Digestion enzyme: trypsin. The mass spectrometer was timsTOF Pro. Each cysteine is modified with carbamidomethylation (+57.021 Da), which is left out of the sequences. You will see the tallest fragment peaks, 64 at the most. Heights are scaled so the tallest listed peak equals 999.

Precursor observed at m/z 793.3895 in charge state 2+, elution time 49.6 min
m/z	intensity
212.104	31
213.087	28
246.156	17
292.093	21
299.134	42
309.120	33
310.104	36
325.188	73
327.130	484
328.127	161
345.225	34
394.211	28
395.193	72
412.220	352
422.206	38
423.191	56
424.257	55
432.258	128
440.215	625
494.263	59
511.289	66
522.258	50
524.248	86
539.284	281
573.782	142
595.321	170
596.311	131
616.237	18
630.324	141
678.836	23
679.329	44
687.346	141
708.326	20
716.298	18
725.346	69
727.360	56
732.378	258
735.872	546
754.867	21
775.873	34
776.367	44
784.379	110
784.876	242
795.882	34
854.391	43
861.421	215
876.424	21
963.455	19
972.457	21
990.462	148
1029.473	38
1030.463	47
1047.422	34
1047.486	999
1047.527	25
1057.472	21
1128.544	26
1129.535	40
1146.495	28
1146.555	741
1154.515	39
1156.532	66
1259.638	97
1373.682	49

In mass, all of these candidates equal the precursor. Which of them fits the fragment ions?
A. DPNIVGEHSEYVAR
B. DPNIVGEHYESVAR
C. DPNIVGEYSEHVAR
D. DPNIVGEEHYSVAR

D
Count of matched b and y ions: 19 for A, 21 for B, 19 for C and 24 for D.

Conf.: near certain
Peak identities: 212.104 -> int PN | 213.087 -> b2 | 246.156 -> y2 | 299.134 -> a3 | 309.120 -> b3-H2O | 310.104 -> b3-NH3 | 325.188 -> int PNI | 327.130 -> b3 | 345.225 -> y3 | 412.220 -> a4 | 422.206 -> b4-H2O | 423.191 -> b4-NH3 | 424.257 -> int PNIV | 432.258 -> y4 | 440.215 -> b4 | 511.289 -> a5 | 522.258 -> b5-NH3 | 524.248 -> y9(2+) | 539.284 -> b5 | 573.782 -> y10(2+) | 595.321 -> y5 | 596.311 -> b6 | 630.324 -> y11(2+) | 678.836 -> y12-NH3(2+) | 687.346 -> y12(2+) | 708.326 -> b7-NH3 | 725.346 -> b7 | 727.360 -> y13-NH3(2+) | 732.378 -> y6 | 735.872 -> y13(2+) | 784.379 -> prec-H2O(2+) | 784.876 -> prec-NH3(2+) | 854.391 -> b8 | 861.421 -> y7 | 972.457 -> y8-H2O | 990.462 -> y8 | 1029.473 -> y9-H2O | 1030.463 -> y9-NH3 | 1047.486 -> y9 | 1128.544 -> y10-H2O | 1129.535 -> y10-NH3 | 1146.555 -> y10 | 1154.515 -> b10 | 1259.638 -> y11 | 1373.682 -> y12